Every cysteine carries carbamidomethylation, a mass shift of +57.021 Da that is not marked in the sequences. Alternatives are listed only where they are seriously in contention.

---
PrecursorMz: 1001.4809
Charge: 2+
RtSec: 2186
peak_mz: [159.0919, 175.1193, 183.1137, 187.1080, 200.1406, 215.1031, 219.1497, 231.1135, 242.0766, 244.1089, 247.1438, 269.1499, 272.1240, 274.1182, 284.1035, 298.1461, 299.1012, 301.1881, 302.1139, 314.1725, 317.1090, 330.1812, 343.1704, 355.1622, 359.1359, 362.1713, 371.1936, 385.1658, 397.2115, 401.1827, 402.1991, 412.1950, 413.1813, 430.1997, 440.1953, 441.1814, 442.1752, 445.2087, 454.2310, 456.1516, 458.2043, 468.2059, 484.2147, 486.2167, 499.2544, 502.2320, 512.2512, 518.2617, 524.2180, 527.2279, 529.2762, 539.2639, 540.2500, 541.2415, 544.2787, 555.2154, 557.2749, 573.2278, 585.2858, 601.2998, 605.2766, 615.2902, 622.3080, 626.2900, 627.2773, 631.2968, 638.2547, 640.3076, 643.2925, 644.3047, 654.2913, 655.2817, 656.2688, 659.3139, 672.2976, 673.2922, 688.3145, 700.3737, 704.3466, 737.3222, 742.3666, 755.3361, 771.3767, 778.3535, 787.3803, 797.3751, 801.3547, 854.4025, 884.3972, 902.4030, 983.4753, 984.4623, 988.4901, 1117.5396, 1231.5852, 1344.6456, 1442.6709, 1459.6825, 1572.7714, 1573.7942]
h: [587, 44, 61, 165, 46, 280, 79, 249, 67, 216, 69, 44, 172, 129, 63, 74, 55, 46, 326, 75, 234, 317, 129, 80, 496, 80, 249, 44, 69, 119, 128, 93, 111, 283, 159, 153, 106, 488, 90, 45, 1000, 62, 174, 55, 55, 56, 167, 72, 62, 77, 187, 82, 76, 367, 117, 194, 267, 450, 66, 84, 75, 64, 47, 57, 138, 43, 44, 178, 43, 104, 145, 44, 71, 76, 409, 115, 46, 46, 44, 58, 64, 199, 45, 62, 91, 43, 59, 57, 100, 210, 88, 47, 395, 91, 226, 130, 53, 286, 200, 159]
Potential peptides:
1) DSNIIDLNEPLYNYYR: 0.99
Modifications: none
Precursor mass error: -0.4 ppm
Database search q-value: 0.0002
Neutral mass: 2000.947 Da
Order taken from the database: D1-N3, P10-L11, N13-Y15
Ion assignments:
m/z 175.12: y1
m/z 299.10: b3-H2O
m/z 317.11: b3
m/z 402.20: a4
m/z 430.20: b4
m/z 484.21: y3-NH3
m/z 615.29: y4
m/z 771.38: b7
m/z 778.35: y5
m/z 988.49: y7
m/z 1117.54: y8
m/z 1231.59: y9
m/z 1344.65: y10
m/z 1442.67: y11-NH3
m/z 1459.68: y11
m/z 1572.77: y12

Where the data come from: Sample details: organism: Plasmodium falciparum; strain: NF54; extract: streptavidin pull-down of biotinylated proteins; method: nanoLC-MS/MS Orbitrap Exploris 480 DDA positive mode. Digestion: trypsin. Acquired with HCD fragmentation.